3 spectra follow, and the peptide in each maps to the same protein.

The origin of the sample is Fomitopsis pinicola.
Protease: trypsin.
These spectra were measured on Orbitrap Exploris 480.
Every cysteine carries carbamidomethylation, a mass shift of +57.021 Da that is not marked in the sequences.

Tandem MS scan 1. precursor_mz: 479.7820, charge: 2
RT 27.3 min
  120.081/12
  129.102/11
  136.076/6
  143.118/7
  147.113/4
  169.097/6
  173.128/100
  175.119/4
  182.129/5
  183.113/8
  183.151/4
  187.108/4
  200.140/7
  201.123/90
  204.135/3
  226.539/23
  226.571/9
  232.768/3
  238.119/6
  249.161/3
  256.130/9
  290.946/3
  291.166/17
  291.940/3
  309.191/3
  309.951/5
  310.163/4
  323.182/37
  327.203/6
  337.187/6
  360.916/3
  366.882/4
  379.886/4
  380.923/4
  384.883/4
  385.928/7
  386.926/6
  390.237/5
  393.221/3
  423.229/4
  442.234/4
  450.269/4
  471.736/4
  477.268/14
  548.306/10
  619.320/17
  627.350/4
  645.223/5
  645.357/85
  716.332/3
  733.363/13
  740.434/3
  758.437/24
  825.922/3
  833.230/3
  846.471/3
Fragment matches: {"y(1) +K": 147.113, "y(2) +G": 204.135, "y(3) +S": 291.166, "y(4) +V": 390.237, "y(5) +S": 477.268, "y(6) +A": 548.306, "y(7) +P": 645.357, "y(7)^2": 323.182, "y(8) +I": 758.437, "b(2) +TV": 201.123, "y(1)-H2O": 129.102, "y(2)-NH3": 187.108, "y(7)-H2O": 627.350, "y(8)-H2O": 740.434, "b(2)-H2O": 183.113, "a(2)": 173.128, "int. PA": 169.097, "int. PAS-H2O": 238.119, "int. PAS": 256.130}
Matches:
- TVIPASVSGK [99%]

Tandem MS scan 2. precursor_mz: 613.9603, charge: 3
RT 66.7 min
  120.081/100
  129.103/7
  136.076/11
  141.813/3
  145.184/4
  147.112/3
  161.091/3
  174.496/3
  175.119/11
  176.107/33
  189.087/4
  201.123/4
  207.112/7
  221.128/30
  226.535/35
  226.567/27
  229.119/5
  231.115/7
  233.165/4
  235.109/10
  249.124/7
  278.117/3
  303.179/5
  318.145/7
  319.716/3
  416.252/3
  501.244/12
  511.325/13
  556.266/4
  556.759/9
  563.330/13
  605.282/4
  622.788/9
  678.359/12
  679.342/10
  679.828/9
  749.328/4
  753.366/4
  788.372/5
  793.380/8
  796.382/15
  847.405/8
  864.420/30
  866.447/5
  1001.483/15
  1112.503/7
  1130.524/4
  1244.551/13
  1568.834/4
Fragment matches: {"y(1) +R": 175.119, "y(2) +Q": 303.179, "y(4) +FI": 563.330, "y(5) +D": 678.359, "y(6) +D": 793.380, "y(7) +A": 864.420, "y(8) +H": 1001.483, "y(8)^2": 501.244, "y(10)^2 +DQ": 622.788, "y(13)^2 +SFI": 796.382, "b(2) +FT": 249.124, "y(7)-NH3": 847.405, "y(9)-H2O^2": 556.266, "y(9)-NH3^2": 556.759, "b(2)-H2O": 231.115, "b(3)-H2O": 318.145, "a(2)": 221.128, "int. TS-CO": 161.091, "int. TS": 189.087, "int. ID-CO": 201.123, "int. SF-CO": 207.112, "int. ID": 229.119, "int. SF": 235.109, "imm F": 120.081}
Matches:
- FTSFIDQHADDFIQR [99%]

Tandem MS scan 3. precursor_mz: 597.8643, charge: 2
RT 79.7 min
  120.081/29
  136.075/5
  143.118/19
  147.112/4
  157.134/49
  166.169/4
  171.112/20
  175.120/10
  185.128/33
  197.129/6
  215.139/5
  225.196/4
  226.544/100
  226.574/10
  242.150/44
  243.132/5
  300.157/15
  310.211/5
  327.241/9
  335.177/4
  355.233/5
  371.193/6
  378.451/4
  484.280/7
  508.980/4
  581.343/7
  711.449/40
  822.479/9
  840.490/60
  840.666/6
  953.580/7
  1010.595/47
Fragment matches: {"y(1) +R": 175.120, "y(6)": 711.449, "y(7) +E": 840.490, "y(8) +L": 953.580, "y(9) +G": 1010.595, "b(2) +AL": 185.128, "b(3) +G": 242.150, "b(4) +L": 355.233, "b(5) +E": 484.280, "y(5)-NH3": 581.343, "y(7)-H2O": 822.479, "a(2)": 157.134, "a(4)": 327.241, "int. LG-CO": 143.118, "int. LG": 171.112, "int. PV": 197.129, "int. LE-CO": 215.139, "int. LE": 243.132, "int. GLE": 300.157, "int. LPV": 310.211}
Matches:
- ALGLELPVNLR [99%]

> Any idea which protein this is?
Peptidase M20 dimerisation domain-containing protein (FOMPIDRAFT_1021435, S8EL29, Fomitopsis schrenkii).

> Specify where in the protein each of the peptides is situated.
FTSFIDQHADDFIQR (7-21), ALGLELPVNLR (150-160), TVIPASVSGK (335-344).

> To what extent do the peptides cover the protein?
The covered part amounts to 36 of 480 residues (8%).